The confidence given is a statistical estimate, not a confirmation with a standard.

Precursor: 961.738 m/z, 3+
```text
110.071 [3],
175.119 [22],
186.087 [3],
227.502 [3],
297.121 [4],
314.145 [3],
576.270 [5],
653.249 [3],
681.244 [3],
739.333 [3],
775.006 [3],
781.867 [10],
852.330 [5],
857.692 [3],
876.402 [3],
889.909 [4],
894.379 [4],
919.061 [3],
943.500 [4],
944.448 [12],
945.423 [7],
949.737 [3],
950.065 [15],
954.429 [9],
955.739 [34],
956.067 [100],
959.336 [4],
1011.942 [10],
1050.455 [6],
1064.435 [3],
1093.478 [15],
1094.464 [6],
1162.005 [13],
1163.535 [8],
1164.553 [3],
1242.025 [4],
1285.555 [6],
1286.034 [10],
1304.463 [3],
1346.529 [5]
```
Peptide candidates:
#1 QGQSC(cam)HYDETDRQDLSSHYGQTDR (0.99)
Modified residues: carbamidomethylation on C5; Elemental formula: C115H171N39O47S; Observed mass: 2882.192 Da; Residues whose order the peaks leave open: Q1-G2, T10-D11, R12-D14, G20-D23
Fragment assignments: precursor-NH3 3+ = 956.067, precursor-H2O 3+ = 955.739, y1 = 175.119, y18 2+ = 1093.478, y19 2+ = 1162.005, y17 2+ = 1011.942, y13 2+ = 781.867, y16 2+ = 954.429, y10 = 1163.535, y8-H2O = 945.423, y21 2+ = 1285.555, y9 = 1050.455, b14-NH3 2+ = 852.330, y5 = 576.270, b23-NH3 2+ = 1346.529, b8-NH3 = 959.336, b3-NH3 = 297.121, y15 2+ = 889.909, y20 2+ = 1242.025, y6 = 739.333, b6-NH3 = 681.244, b18-NH3 2+ = 1064.435, b3 = 314.145, y7 = 876.402, b2 = 186.087, H immonium = 110.071, b11-NH3 = 1304.463

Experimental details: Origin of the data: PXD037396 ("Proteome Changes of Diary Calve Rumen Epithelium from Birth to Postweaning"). Species: Bos taurus. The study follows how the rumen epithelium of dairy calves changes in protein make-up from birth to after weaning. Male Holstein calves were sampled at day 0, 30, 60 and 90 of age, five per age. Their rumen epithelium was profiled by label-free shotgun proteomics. The enzyme used for digestion was trypsin. The peptide ions were fragmented by HCD; the mass spectrometer was Q Exactive HF.